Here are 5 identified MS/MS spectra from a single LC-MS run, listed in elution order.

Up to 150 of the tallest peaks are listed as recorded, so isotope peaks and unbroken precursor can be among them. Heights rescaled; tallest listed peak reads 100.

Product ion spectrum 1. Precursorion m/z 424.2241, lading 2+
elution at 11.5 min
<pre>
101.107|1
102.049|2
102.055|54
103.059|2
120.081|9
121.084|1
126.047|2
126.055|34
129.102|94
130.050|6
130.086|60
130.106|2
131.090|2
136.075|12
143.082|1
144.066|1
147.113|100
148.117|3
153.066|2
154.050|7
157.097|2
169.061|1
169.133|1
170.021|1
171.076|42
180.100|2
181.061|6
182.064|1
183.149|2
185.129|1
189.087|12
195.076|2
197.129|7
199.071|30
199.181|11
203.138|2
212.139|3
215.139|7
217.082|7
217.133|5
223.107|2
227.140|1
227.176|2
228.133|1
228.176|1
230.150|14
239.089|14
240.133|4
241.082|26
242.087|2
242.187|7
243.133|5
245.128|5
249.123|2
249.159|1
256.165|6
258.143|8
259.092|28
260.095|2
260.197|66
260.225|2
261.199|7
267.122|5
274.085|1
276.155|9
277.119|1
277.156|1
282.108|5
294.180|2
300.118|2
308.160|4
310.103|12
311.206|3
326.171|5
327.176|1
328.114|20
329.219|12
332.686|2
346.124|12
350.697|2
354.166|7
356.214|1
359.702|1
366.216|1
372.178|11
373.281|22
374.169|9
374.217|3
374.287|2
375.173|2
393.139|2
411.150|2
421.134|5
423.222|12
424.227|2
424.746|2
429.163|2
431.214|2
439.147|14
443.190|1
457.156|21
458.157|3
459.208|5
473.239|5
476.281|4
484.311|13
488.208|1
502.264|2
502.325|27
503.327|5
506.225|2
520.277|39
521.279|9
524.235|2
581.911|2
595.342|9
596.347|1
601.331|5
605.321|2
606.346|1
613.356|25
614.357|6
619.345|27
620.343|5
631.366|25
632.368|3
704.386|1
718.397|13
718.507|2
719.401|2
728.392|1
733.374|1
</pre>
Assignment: ESEEIIK
Assignment confidence: 99%
Runners-up: none
Mass error: +0.2 ppm
Species: Clostridioides difficile
Order not shown by the fragments: none
Matched peaks:
  147.113 y1
  129.102 y1-H2O
  260.197 y2
  130.086 y1-NH3
  102.055 a1
  199.071 b2-H2O
  259.092 internal-EE
  502.325 y4
  241.082 internal-EE-H2O
  631.366 y5
  613.356 y5-H2O
  373.281 y3
  457.156 b4-H2O
  328.114 b3-H2O
  718.397 y6
  484.311 y4-H2O
  346.124 b3
  189.087 a2
  199.181 internal-II-CO
  372.178 internal-EEI
  217.082 b2
  354.166 internal-EEI-H2O
  242.187 y2-H2O
  215.139 internal-EI-CO
  261.199 y2 13C
  614.357 y5-H2O 13C
  243.133 internal-EI
  459.208 internal-SEEI
  503.327 y4 13C
  632.368 y5 13C
  148.117 y1 13C
  458.157 b4-H2O 13C
  374.287 y3 13C
  130.106 y1-H2O 13C
  227.176 internal-II
  719.401 y6 13C
  131.090 y1-NH3 13C
  350.697 y6-H2O²⁺
  103.059 a1 13C
  424.227 precursor²⁺
  242.087 internal-EE-H2O 13C
  260.095 internal-EE 13C
  359.702 y6²⁺
  101.107 imm. K

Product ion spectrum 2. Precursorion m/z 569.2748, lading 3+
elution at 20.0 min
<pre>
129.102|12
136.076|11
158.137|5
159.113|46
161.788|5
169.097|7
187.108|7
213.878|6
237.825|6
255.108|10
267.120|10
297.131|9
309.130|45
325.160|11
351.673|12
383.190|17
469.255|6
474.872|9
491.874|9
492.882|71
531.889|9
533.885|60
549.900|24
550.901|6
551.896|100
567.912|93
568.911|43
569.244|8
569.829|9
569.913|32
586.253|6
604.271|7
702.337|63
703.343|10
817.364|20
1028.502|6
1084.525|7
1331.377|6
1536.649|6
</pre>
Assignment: SVNGTYPAVDPENTNK
Assignment confidence: 90%
Runners-up: none
Mass error: +4.1 ppm
Species: Clostridioides difficile
Order not shown by the fragments: S1-V2, N3-Y6, P7-V9, P11-K16
Matched peaks:
  702.337 y6
  159.113 a2
  817.364 y7
  383.190 internal-PAVD
  129.102 y1-H2O
  351.673 y6²⁺
  136.076 imm. Y
  703.343 y6 13C
  187.108 b2
  169.097 b2-H2O
  604.271 b6-H2O
  1084.525 y10

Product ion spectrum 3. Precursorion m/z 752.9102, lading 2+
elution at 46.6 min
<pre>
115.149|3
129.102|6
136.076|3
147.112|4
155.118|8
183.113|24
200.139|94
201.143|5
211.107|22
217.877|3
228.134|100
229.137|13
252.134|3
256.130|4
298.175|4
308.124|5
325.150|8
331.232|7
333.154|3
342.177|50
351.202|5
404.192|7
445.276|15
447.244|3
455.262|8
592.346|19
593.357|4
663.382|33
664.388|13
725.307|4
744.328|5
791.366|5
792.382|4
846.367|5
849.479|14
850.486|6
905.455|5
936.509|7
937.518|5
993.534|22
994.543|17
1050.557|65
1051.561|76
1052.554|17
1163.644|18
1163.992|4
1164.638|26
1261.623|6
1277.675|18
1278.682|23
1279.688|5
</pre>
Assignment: NLNLGGSSVAFNAIK
Assignment confidence: 99%
Runners-up: none
Mass error: +0.9 ppm
Species: Clostridioides difficile
Order not shown by the fragments: N1-L2, S8-V9, A13-I14
Matched peaks:
  228.134 b2
  200.139 a2
  1051.561 y11 13C
  1050.557 y11
  342.177 b3
  663.382 y6
  1164.638 y12 13C
  1278.682 y13 13C
  993.534 y10
  211.107 b2-NH3
  592.346 y5
  1163.644 y12
  1277.675 y13
  994.543 y10 13C
  445.276 y4
  849.479 y8
  664.388 y6 13C
  229.137 b2 13C
  455.262 b4
  325.150 b3-NH3
  936.509 y9
  331.232 y3
  404.192 internal-AFNA
  129.102 y1-H2O
  850.486 y8 13C
  201.143 a2 13C
  1279.688 y13 13C2
  937.518 y9 13C
  147.112 y1
  333.154 internal-AFN

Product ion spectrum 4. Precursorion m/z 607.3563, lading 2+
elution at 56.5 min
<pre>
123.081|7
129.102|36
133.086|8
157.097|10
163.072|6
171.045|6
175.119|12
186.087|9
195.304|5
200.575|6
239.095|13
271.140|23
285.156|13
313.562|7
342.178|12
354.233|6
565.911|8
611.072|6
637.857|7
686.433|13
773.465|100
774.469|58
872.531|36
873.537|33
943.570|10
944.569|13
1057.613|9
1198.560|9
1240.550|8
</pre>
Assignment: GVNAVSWVLIR
Assignment confidence: 99%
Runners-up: none
Mass error: +0.1 ppm
Species: Clostridioides difficile
Order not shown by the fragments: G1-V2, W7-I10
Matched peaks:
  773.465 y6
  774.469 y6 13C
  872.531 y7
  129.102 a2
  873.537 y7 13C
  271.140 b3
  686.433 y5
  285.156 internal-VNA
  175.119 y1
  342.178 b4
  157.097 b2
  943.570 y8
  1057.613 y9
  186.087 internal-NA

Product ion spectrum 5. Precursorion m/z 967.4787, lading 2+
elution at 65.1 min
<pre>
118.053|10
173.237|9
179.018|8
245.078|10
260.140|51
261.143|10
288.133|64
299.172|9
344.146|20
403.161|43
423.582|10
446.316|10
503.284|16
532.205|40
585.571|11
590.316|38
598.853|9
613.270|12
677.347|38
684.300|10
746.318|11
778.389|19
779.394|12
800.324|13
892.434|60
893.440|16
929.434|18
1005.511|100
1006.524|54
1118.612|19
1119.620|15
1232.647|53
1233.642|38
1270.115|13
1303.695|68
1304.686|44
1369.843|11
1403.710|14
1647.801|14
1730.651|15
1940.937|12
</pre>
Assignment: TWDEVANIINTSSGGELK
Assignment confidence: 99%
Runners-up: none
Mass error: -0.0 ppm
Species: Clostridioides difficile
Order not shown by the fragments: T1-W2, G14-K18
Matched peaks:
  1005.511 y10
  1303.695 y13
  288.133 b2
  892.434 y9
  1006.524 y10 13C
  1232.647 y12
  260.140 a2
  403.161 b3
  532.205 b4
  590.316 y6
  1233.642 y12 13C
  677.347 y7
  344.146 internal-DEV
  1118.612 y11
  778.389 y8
  929.434 b8
  503.284 y5
  893.440 y9 13C
  1119.620 y11 13C
  613.270 b5-H2O
  779.394 y8 13C
  261.143 a2 13C
  684.300 b6-H2O
  245.078 internal-DE
  299.172 internal-ANI

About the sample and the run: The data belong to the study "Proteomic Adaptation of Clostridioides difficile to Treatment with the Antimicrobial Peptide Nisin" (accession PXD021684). Origin (species): Clostridioides difficile 630. Sample conditions: strain: 630Δerm; genotype: wild type; material: cells; medium: brain heart infusion; treatment: none (control, before nisin); time: 0 min; extract: membrane fraction; method: Q Exactive, top10 DDA. Peptides were produced with trypsin as the protease. The experiment used HCD for fragmentation.